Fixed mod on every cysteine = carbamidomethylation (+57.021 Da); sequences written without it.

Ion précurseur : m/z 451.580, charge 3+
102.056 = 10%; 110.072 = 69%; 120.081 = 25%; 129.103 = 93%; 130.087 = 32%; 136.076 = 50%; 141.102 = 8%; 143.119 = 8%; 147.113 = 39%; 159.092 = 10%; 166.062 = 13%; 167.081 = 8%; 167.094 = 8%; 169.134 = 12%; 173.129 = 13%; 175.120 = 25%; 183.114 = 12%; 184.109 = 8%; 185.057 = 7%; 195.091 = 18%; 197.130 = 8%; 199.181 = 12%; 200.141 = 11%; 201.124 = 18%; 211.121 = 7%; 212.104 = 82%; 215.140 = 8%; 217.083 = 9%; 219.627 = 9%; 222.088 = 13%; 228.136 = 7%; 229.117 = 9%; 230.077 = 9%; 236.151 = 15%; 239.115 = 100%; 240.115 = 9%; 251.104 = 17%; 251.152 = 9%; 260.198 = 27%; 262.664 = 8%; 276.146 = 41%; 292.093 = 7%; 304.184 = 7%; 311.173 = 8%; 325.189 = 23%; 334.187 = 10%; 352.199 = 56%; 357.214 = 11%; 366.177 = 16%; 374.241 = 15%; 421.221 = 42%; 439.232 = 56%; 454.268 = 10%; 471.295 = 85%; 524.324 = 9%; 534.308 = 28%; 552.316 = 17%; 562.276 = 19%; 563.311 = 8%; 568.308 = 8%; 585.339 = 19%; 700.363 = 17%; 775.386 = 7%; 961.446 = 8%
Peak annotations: 147.113 is y1; 260.198 is y2; 374.241 is y3; 471.295 is y4; 236.151 is y4(2+); 585.339 is y5; 700.363 is y6; 239.115 is b2; 352.199 is b3; 439.232 is b4; 552.316 is b5; 129.103 is y1-H2O; 130.087 is y1-NH3; 357.214 is y3-NH3; 454.268 is y4-NH3; 568.308 is y5-NH3; 334.187 is b3-H2O; 421.221 is b4-H2O; 534.308 is b5-H2O; 211.121 is a2; 524.324 is a5; 173.129 is internal LS-CO; 183.114 is internal LS-H2O; 184.109 is internal NP-CO; 197.130 is internal LT-H2O; 200.141 is internal NI-CO; 201.124 is internal LS; 212.104 is internal NP; 215.140 is internal LT; 217.083 is internal TD; 228.136 is internal NI; 230.077 is internal DN; 251.152 is internal HL; 325.189 is internal PNI; 110.072 is immonium H
Interpretation: THLSLTDNPNIK (prob. 0.99)
PTMs: none
Theoretical neutral mass: 1351.7096 Da
Cleavages seen: 10 of 11
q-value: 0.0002
Source protein: Formate--tetrahydrofolate ligase (ftsH, Q1PUK7)
Residues: 519-530
Organism: Kuenenia stuttgartiensis
Observed mass: 1351.718 Da

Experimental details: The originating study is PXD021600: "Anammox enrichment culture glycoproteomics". Species in the dataset: Candidatus Kuenenia stuttgartensis and Candidatus Brocadia sapporoensis. The study characterises the surface-layer protein glycosylation of anammox bacteria, mainly Ca. Kuenenia stuttgartiensis, using a new untargeted glycoproteomics approach that bins glycan masses from high-resolution shotgun proteomics data. Enrichment culture biomass and a gel-isolated putative surface-layer protein of Ca. Brocadia sapporoensis were analysed. Conditions of this sample: material: enrichment culture biomass. The digesting enzyme was trypsin. Run on Q Exactive, fragmented with HCD.